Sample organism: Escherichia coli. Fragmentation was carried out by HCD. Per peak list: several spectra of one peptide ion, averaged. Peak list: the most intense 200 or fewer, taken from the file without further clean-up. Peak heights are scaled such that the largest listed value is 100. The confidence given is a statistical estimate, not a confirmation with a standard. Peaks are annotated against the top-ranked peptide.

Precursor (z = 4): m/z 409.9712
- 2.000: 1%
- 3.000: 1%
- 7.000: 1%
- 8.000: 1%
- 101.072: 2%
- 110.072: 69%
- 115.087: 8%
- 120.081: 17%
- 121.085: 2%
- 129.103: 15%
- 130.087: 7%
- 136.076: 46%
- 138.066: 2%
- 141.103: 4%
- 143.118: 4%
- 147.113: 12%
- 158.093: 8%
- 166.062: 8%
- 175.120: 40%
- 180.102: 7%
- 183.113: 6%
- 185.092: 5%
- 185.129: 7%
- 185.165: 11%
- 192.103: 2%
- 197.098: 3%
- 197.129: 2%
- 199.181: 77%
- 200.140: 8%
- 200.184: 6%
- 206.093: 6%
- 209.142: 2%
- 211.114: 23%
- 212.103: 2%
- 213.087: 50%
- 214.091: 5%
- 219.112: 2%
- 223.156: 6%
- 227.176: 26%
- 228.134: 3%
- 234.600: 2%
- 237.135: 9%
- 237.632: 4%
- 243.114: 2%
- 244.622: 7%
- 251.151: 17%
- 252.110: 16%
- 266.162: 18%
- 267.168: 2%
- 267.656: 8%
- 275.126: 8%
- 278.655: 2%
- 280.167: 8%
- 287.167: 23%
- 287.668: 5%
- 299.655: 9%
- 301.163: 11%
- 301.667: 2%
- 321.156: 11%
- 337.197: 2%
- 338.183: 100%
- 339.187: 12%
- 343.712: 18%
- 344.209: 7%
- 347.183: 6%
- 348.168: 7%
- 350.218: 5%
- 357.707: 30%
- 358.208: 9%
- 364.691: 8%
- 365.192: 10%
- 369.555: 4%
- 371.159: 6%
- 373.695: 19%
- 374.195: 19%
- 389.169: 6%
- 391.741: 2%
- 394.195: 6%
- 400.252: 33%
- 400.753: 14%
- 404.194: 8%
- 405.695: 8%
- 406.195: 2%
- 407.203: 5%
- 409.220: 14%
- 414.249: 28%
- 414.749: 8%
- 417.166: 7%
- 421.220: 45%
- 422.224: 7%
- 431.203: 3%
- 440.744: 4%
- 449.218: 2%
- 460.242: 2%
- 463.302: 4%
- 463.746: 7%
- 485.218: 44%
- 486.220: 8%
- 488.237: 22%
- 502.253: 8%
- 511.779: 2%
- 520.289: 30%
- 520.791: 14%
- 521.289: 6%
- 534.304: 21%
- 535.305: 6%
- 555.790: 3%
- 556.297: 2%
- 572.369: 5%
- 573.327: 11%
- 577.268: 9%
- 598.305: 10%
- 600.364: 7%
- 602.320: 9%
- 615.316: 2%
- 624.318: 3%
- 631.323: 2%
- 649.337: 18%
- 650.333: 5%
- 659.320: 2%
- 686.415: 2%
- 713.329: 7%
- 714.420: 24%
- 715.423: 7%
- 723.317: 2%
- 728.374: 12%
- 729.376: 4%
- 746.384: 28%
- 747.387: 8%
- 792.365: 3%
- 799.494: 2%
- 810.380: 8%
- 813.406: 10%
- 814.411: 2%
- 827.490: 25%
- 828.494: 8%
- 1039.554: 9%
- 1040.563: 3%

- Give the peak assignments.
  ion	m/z
imm(H)	110.072
imm(Y)	136.076
y1-NH3	158.093
y1	175.120
internal PD-CO	185.092
a2	199.181
internal NL-CO	200.140
a2 13C	200.184
internal VH-CO	209.142
y3-CH4SO^2	211.114
internal PD	213.087
internal PD 13C	214.091
b2	227.176
internal NL	228.134
y3-NH3^2	234.600
internal VH	237.135
y3^2	243.114
internal HN	252.110
y4-CH4SO^2	267.656
internal HH	275.126
y4^2	299.655
y2-NH3	321.156
y2	338.183
y2 13C	339.187
y5-H2O^2	348.168
internal IVH	350.218
b6^2	357.707
b6^2 13C	358.208
internal HNL	365.192
y6-CH4SO^2	373.695
internal VHH	374.195
internal HHN	389.169
y6^2	405.695
y6^2 13C	406.195
b7^2	414.249
b7^2 13C	414.749
y3-CH4SO	421.220
y3-CH4SO 13C	422.224
b4	463.302
y3	485.218
y3 13C	486.220
internal VHHN	488.237
internal HHNL	502.253
b9-NH3^2	511.779
b9^2	520.289
b9^2 13C	520.791
b9^2 13C2	521.289
y4-CH4SO	534.304
y4-CH4SO 13C	535.305
a5	572.369
y4	598.305
b5	600.364
y5-CH4SO	649.337
y5-CH4SO 13C	650.333
y5	713.329
y6-CH4SO	746.384
y6-CH4SO 13C	747.387
y6-H2O	792.365
a7	799.494
y6	810.380
b7	827.490
b7 13C	828.494

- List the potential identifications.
  LIVHHNLPDLM(ox)YR (near certain, 99%)

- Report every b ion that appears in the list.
  b2, b4, b5, b6, b7 and b9.